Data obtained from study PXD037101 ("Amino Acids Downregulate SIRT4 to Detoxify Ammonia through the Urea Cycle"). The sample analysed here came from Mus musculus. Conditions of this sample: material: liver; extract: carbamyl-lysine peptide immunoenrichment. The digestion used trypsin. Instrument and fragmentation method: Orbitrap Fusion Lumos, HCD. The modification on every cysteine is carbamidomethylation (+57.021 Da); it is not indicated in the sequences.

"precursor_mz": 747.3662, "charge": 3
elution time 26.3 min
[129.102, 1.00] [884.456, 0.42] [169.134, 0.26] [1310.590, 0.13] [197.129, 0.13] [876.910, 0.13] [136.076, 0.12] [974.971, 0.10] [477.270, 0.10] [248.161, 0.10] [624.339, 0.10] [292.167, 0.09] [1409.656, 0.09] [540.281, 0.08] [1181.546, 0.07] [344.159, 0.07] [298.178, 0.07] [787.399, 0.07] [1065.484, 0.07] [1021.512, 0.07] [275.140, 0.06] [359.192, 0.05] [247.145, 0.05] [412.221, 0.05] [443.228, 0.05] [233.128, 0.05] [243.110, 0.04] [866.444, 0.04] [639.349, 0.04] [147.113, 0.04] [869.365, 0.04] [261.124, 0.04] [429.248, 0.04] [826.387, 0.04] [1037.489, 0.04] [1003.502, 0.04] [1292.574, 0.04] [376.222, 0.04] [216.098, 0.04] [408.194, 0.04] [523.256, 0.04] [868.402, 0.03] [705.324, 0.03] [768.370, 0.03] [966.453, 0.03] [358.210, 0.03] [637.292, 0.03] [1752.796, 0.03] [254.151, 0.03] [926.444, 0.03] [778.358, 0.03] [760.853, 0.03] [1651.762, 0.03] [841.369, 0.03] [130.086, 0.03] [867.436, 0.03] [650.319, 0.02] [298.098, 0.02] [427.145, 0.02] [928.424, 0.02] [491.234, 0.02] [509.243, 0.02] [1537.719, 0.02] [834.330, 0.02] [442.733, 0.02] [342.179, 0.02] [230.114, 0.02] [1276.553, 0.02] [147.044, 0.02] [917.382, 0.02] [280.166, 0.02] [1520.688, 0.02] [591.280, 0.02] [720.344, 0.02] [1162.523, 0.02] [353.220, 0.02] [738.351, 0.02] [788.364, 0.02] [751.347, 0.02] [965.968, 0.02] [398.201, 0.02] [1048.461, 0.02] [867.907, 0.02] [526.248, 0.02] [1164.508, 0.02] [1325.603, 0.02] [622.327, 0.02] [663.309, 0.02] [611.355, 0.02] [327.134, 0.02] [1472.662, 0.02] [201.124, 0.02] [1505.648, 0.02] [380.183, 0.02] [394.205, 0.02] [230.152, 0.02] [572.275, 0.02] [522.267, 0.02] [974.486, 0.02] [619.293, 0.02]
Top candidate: YKPVTNQVECHPYFTQTK
Estimated confidence: 0.99
Other possibilities: none close
Modifications: only the fixed ones
Molecular formula: C101H150N26O30S
Calculated monoisotopic mass: 2239.0732 Da
Cleavages seen: 16 of 17
Protein's organism: Mus musculus
Measured neutral mass: 2239.077 Da
Fragment annotation:
y1-H2O	129.102
y1-NH3	130.086
immonium Y	136.076
y1	147.113
internal-PV-CO	169.134
internal-PV	197.129
internal-VT	201.124
internal-TN	216.098
internal-TQ	230.114
y2-H2O	230.152
internal-PY-CO	233.128
internal-NQ	243.110
y2	248.161
internal-PY	261.124
b2-NH3	275.140
internal-PVT-H2O	280.166
b2	292.167
internal-CH	298.098
internal-PVT	298.178
internal-NQV	342.179
internal-TNQ	344.159
y3-H2O	358.210
y3-NH3	359.192
y3	376.222
y6 2+	394.205
internal-PYF	408.194
internal-PVTN	412.221
internal-ECH	427.145
y7 2+	442.733
internal-VTNQ	443.228
y4	477.270
internal-PYFT	509.243
internal-PVTNQ	540.281
y9 2+	591.280
y5	624.339
internal-PVTNQV	639.349
y16 3+	650.319
internal-PYFTQT	738.351
y12-NH3 2+	760.853
y6	787.399
y13 2+	826.387
y7-H2O	866.444
y7-NH3	867.436
y14-H2O 2+	867.907
y14-NH3 2+	868.402
y14 2+	876.910
y7	884.456
y15 2+	926.444
y16-H2O 2+	965.968
y16-NH3 2+	966.453
y16 2+	974.971
y8-H2O	1003.502
y8	1021.512
y9	1181.546
y10-H2O	1292.574
y10	1310.590
y11	1409.656
y12-NH3	1520.688
y12	1537.719
y13	1651.762
y14	1752.796